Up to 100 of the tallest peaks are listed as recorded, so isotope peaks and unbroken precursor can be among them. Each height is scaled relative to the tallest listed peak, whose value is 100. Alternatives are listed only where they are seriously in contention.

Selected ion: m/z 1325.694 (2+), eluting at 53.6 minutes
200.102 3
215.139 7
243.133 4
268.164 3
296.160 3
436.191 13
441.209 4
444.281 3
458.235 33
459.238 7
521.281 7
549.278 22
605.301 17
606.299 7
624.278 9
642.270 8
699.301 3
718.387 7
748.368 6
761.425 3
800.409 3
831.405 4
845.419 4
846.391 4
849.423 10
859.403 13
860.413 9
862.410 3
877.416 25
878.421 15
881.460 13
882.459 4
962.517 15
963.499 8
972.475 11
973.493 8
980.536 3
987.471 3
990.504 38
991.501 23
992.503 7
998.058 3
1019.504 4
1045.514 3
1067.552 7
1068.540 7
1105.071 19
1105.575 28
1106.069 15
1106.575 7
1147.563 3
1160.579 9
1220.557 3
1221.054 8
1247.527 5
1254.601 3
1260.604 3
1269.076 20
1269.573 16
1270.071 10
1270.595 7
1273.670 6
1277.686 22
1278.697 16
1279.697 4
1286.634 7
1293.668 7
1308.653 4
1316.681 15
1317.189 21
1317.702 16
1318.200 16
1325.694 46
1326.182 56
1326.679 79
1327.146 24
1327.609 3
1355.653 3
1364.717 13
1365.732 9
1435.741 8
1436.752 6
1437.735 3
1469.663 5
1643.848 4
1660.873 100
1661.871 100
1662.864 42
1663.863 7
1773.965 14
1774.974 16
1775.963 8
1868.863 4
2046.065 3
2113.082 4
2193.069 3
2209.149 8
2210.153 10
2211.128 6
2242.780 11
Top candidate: ELAQPSGGHLPQASPISVYLFPGER
Posterior probability: 99%
Mods: none
Chemical formula: C120H184N32O36
Calculated monoisotopic mass: 2649.3551 Da
Intensity explained: 66%
Bonds covered: 13 of 24
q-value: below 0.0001
Species: Homo sapiens
Neutral mass: 2649.373 Da
Fragment assignments:
1661.871  y15 M+1
1660.873  y15
1662.864  y15 M+2
990.504  b10
458.235  y4
1105.575  y21^2 M+1
877.416  b9
991.501  b10 M+1
1277.686  y11
549.278  internal-PSGGHL
1317.189  prec-18^2 M+1
1105.071  y21^2
605.301  y5
1774.974  y16 M+1
1278.697  y11 M+1
878.421  b9 M+1
1106.069  y21^2 M+2
962.517  y8-18
1316.681  prec-18^2
1773.965  y16
881.460  y7
1364.717  y12
436.191  internal-PSGGH
859.403  b9-18
972.475  b10-18
2210.153  y21 M+1
849.423  a9
1365.732  y12 M+1
1160.579  y22-17^2
860.413  b9-18 M+1
973.493  b10-17
1775.963  y16 M+2
2209.149  y21
1435.741  y13
963.499  y8-17
992.503  b10 M+2
718.387  y6
459.238  y4 M+1
1663.863  y15 M+3
1067.552  y9
521.281  b5-18
606.299  y5 M+1
1106.575  y21^2 M+3
215.139  a2
1286.634  b13
1436.752  y13 M+1
882.459  y7 M+1
441.209  y4-17
243.133  b2
1643.848  y15-17
1279.697  y11 M+2
2046.065  b20
296.160  b3-18
1355.653  b14-18
980.536  y8
200.102  internal-AQ

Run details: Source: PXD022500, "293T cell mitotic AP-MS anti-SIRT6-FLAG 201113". Species of origin: Homo sapiens. The study asks how SIRT6 and the anaphase-promoting complex (APC/C) regulate each other during mitosis. HEK293T cells stably expressing FLAG-tagged SIRT6 or an empty vector were arrested in mitosis with paclitaxel, and anti-FLAG immunoprecipitates were analysed by affinity purification mass spectrometry to find SIRT6 interaction partners. Experimental condition: strain: HEK293T; material: cells; treatment: paclitaxel (mitotic arrest); time: mitosis; medium: DMEM with 10% fetal bovine serum; extract: anti-FLAG immunoprecipitation, in-gel digest. The peptides come from proteins digested with trypsin. The peptide ions were fragmented by HCD; the mass spectrometer was Q Exactive HF.